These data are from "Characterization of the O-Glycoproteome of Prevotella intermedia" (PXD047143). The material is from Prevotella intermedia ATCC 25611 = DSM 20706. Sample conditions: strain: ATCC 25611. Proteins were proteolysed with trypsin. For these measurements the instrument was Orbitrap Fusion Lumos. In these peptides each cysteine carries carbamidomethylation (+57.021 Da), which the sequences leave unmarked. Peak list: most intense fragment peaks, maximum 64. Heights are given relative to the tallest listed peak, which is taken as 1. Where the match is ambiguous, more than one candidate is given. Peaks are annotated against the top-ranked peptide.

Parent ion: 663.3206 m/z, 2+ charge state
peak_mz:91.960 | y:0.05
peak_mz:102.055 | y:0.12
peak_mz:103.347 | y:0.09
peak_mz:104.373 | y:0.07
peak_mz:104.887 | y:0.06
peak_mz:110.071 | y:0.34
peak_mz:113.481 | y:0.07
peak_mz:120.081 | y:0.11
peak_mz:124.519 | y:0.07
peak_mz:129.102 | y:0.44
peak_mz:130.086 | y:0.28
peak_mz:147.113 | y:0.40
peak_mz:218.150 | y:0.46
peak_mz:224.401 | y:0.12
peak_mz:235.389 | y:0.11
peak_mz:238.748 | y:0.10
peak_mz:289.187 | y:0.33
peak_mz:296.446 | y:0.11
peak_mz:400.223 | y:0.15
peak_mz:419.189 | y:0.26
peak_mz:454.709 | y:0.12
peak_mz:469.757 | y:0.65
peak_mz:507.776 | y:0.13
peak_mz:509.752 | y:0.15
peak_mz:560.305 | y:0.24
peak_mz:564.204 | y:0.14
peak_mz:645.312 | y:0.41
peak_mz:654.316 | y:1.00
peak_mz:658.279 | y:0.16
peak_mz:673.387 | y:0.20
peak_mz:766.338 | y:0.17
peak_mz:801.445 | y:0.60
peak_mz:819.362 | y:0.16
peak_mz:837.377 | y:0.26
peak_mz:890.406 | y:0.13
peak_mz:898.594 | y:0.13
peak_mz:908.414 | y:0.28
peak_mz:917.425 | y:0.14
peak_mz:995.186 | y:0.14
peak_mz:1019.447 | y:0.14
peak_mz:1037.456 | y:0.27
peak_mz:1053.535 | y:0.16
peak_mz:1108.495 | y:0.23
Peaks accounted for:
- 654.32: parent-H2O++
- 469.76: y(10)++
- 801.45: y(9)
- 218.15: y(2)
- 129.10: y(1)-H2O
- 147.11: y(1)
- 110.07: H immonium
- 289.19: y(3)
- 130.09: y(1)-NH3
- 908.41: b(9)
- 1037.46: b(10)
- 837.38: b(8)
- 419.19: b(8)++
- 560.31: y(6)
- 1108.50: b(11)
- 673.39: y(7)
- 766.34: b(7)
- 1053.54: y(11)
- 819.36: b(8)-H2O
- 400.22: y(4)-H2O
- 1019.45: b(10)-H2O
- 564.20: b(5)-H2O
- 890.41: b(9)-H2O
- 102.06: E immonium
- 454.71: b(9)++
Sequence: [+42.0106]-ETDHGAIAAEAAK
Assignment confidence: 60%
Also possible: other, probability 40%